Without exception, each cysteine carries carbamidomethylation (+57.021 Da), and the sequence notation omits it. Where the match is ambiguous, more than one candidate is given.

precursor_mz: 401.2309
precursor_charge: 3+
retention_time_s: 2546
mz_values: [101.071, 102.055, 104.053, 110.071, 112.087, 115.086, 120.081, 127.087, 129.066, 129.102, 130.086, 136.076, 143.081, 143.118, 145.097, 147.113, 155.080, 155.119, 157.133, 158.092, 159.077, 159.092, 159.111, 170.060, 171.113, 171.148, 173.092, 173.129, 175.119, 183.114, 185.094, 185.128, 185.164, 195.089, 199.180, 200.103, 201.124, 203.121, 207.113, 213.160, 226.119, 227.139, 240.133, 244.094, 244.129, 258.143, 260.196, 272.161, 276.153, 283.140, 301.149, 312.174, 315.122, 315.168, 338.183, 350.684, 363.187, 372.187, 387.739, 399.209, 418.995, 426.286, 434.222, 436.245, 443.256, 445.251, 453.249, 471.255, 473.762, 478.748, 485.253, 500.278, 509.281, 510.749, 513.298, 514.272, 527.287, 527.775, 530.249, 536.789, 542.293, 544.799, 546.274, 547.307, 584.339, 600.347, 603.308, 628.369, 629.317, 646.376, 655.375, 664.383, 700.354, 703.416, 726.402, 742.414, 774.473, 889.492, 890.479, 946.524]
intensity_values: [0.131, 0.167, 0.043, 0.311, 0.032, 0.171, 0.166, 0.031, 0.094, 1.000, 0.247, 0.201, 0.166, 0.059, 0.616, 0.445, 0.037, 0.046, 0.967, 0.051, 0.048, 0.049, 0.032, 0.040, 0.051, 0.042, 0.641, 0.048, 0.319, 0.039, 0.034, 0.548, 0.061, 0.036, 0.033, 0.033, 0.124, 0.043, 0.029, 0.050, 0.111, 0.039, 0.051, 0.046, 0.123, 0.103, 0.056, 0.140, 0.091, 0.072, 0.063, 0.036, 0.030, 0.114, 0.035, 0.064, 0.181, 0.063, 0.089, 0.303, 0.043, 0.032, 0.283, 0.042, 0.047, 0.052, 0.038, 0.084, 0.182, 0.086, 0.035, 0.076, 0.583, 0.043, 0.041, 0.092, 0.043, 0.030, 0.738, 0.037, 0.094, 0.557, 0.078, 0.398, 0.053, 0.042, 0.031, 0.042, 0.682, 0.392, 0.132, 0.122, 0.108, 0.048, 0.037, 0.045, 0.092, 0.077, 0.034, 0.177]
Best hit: LAAGDKVIASEK
Est. probability: 0.99
Modified residues: none
Matched intensity: 59%
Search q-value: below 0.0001
Measured neutral mass: 1200.671 Da
Order taken from the database: none
Peak assignments:
101.071 AG-CO internal
102.055 imm(E)
115.086 AA-CO internal
129.066 AG internal
129.102 y1-H2O
130.086 y1-NH3
143.081 AA internal
147.113 y1
157.133 a2
159.077 AS internal
173.092 y3-H2O(2+)
185.128 b2
185.164 VI-CO internal
200.103 AAG internal
213.160 VI internal
244.094 AGD internal
244.129 DK internal
258.143 y2-H2O
272.161 IAS internal
276.153 y2
301.149 GDK internal
363.187 y3
372.187 AGDK internal
387.739 y7(2+)
434.222 y4
436.245 y8-H2O(2+)
445.251 y8(2+)
473.762 y9(2+)
500.278 y10-H2O(2+)
509.281 y10(2+)
544.799 y11(2+)
547.307 y5
628.369 y6-H2O
646.376 y6
655.375 b7
774.473 y7
889.492 y8
946.524 y9

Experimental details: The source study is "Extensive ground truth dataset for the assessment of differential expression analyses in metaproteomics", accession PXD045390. A ground-truth metaproteomics dataset built to benchmark statistical methods for differential protein abundance. Six microbes were grown in biological quadruplicate under one or two conditions (temperature, light, medium, or closely related strains) and their peptides were mixed at defined ratios into three background matrices (mouse feces, sterile corn root, gnotobiotic mouse feces), giving 13 mixes of different complexity in quadruplicate; pure cultures were also measured. Proteolysis: trypsin. The spectra come from Orbitrap Exploris 480, and fragmentation was by HCD.